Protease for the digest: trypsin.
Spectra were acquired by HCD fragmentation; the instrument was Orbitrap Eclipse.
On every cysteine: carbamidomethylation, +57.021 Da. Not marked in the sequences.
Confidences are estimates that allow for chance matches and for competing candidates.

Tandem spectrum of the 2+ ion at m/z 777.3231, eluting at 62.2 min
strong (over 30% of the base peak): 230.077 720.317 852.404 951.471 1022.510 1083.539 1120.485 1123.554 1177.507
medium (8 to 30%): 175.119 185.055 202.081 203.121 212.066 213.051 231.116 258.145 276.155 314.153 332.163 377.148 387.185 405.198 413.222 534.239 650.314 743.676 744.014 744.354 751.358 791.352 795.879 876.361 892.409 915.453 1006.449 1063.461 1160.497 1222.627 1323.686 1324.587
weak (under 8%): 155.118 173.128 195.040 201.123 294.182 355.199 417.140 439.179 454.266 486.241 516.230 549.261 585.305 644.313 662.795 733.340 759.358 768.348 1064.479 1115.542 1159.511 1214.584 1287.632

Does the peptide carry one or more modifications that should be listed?
No modification to report.

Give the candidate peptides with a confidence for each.
DNFGGGNTAWEEEK
Match probability: 99%
Also possible: n/a

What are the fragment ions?
a2 202.081
b2-H2O 212.066
b2-NH3 213.051
b2 230.077
y2-H2O 258.145
y2 276.155
b3 377.148
y3-H2O 387.185
y3 405.198
b4-NH3 417.140
y4-H2O 516.230
y4 534.239
y12²⁺ 662.795
y5 720.317
y6 791.352
y7 892.409
y8 1006.449
y9 1063.461
y10 1120.485
y11-H2O 1159.511
y11-NH3 1160.497
y11 1177.507
y12 1324.587
Likely co-fragmented peptide: VMTVTAVTTTATSDR (2+, m/z 777.39): y1 175.119, b2 231.116, b3 332.163, y5 549.261, y7 751.358, y8 852.404, y9 951.471, y10 1022.510, y11 1123.554, y12 1222.627